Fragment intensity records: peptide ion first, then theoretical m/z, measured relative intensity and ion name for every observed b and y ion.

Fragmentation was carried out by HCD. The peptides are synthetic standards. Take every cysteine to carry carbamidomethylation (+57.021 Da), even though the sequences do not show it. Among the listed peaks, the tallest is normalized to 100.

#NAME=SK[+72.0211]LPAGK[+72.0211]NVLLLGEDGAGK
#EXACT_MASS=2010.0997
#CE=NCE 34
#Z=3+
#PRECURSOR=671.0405
(147.113, 100.0) (y1)
(201.123, 63.4) (b3++)
(204.134, 13.7) (y2)
(288.155, 80.7) (b2)
(332.193, 29.8) (y4)
(401.239, 56.7) (b3)
(413.737, 20.4) (b7++)
(520.293, 22.9) (b9++)
(633.284, 91.8) (y7)
(746.368, 67.8) (y8)
(859.452, 30.9) (y9)
(940.510, 26.2) (b8)
(972.536, 51.5) (y10)

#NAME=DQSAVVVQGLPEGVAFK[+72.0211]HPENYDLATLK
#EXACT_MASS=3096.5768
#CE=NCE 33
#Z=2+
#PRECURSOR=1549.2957
(147.113, 13.0) (y1)
(244.093, 33.3) (b2)
(331.125, 19.5) (b3)
(361.245, 15.3) (y3)
(402.162, 43.9) (b4)
(501.230, 100.0) (b5)
(545.366, 20.4) (y5)
(600.299, 46.2) (b6)
(699.367, 11.2) (b7)
(884.447, 33.2) (b9)
(1002.507, 10.6) (y17++)
(1163.594, 40.2) (y10)
(1300.653, 21.5) (y11)

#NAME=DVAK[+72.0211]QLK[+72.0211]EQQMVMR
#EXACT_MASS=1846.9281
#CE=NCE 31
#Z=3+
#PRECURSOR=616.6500
(175.119, 87.5) (y1)
(215.103, 80.3) (b2)
(268.638, 0.9) (y4++)
(286.140, 30.2) (b3)
(306.159, 67.6) (y2)
(396.696, 6.3) (y6++)
(405.228, 75.3) (y3)
(464.261, 2.3) (b7++)
(486.256, 68.4) (b4)
(536.268, 93.0) (y4)
(614.314, 35.6) (b5)
(664.327, 83.9) (y5)
(727.398, 38.1) (b6)
(792.385, 62.5) (y6)
(921.428, 100.0) (y7)
(927.515, 17.6) (b7)
(1056.557, 16.5) (b8)
(1121.544, 19.6) (y8)
(1184.616, 2.5) (b9)
(1234.628, 6.3) (y9)
(1362.687, 12.9) (y10)
(1443.715, 3.4) (b11)